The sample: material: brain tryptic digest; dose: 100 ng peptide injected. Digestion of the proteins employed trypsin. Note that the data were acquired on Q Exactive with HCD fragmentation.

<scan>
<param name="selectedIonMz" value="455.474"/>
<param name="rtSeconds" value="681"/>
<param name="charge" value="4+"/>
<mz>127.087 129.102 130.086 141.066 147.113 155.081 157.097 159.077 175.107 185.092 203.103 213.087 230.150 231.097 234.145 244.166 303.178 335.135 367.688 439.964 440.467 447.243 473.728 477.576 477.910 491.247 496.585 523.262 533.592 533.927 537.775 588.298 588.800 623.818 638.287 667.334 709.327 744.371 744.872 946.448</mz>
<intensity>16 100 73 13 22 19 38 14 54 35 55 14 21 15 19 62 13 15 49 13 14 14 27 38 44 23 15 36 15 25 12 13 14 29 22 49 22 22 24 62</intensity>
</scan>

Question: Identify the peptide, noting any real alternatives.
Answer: TTEGPSATKPDDKEQSK
Reliability: 99%

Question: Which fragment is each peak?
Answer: 147.113 y1 | 234.145 y2 | 491.247 y4 | 367.688 y6++ | 946.448 y8 | 473.728 y8++ | 537.775 y9++ | 588.298 y10++ | 623.818 y11++ | 667.334 y12++ | 477.576 y13+++ | 744.371 y14++ | 496.585 y14+++ | 203.103 b2 | 129.102 y1-H2O | 130.086 y1-NH3 | 185.092 b2-H2O | 175.107 a2 | 127.087 internal GP-CO | 141.066 internal SA-H2O | 155.081 internal GP | 159.077 internal SA | 213.087 internal PD | 230.150 internal TK | 231.097 internal TE | 477.910 y13+++ 13C | 588.800 y10++ 13C | 744.872 y14++ 13C

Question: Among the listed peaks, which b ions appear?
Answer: b2.

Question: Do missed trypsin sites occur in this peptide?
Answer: 1, located after K13.

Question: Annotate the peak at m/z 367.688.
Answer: The m/z 367.688 peak is y6++, meaning the last 6 residues (DKEQSK), charge 2+.